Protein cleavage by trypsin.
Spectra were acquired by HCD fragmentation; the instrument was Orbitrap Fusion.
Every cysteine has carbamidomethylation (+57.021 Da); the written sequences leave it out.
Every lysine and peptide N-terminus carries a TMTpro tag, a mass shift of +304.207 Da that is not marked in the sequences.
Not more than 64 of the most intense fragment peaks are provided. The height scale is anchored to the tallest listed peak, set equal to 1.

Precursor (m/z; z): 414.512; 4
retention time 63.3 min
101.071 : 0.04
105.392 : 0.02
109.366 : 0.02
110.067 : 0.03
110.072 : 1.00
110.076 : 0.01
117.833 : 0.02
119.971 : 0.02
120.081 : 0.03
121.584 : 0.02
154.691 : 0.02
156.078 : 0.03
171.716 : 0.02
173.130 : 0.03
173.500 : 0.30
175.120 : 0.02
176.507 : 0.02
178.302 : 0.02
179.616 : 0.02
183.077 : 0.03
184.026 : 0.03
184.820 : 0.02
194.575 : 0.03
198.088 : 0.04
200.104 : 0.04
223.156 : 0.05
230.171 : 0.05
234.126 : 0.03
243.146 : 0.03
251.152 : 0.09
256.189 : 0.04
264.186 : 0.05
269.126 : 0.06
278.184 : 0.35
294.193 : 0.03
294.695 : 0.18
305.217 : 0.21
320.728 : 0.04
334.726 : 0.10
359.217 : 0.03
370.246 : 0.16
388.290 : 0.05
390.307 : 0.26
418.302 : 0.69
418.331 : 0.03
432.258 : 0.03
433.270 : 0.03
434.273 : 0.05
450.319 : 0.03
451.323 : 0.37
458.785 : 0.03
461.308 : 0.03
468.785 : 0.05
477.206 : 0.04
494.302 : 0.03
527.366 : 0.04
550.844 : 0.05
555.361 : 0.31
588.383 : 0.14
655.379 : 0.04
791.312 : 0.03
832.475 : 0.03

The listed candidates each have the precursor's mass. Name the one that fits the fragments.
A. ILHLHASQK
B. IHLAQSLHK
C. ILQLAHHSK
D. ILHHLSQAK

Answer: B

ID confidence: high, 99%
Peak labels: {"101.071": "imm Q", "110.072": "imm H", "200.104": "AQ internal", "223.156": "HL-CO internal", "251.152": "HL internal", "278.184": "b2++", "294.695": "y2++", "305.217": "cleaved tag", "334.726": "b3++", "370.246": "b4++", "390.307": "a1+", "418.302": "b1+", "434.273": "b5++", "451.323": "y1+", "458.785": "y5++", "468.785": "b6-H2O++", "494.302": "y6++", "527.366": "a2+", "550.844": "y7++", "555.361": "b2+", "588.383": "y2+"}